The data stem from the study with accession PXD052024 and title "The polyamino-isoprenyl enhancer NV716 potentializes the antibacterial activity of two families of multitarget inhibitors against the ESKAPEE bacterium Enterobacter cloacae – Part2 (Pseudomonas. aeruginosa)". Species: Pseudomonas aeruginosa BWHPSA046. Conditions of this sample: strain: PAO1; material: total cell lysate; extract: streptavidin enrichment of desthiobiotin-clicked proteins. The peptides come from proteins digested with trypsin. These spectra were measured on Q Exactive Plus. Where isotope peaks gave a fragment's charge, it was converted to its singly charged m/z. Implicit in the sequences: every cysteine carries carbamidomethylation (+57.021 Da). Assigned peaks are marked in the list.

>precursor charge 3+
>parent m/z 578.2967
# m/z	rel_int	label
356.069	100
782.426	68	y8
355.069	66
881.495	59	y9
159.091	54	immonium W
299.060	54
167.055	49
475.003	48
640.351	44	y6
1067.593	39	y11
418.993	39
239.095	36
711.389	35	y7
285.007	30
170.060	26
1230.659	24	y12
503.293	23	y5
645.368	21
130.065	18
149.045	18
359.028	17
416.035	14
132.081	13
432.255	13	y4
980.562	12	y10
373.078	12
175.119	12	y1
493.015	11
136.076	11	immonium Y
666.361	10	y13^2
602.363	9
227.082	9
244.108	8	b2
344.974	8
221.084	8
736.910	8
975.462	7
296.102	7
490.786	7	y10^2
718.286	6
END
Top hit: WGSATYSVVAAHAGTVR
Chance of being right: 99%
Modified residues: none; Molecular formula: C77H117N23O23; Calculated mass: 1731.8693 Da; Cleavages seen: 12 of 16; Protein: Protease LasA (lasA, P14789); Residues: 280-296; Species: Pseudomonas aeruginosa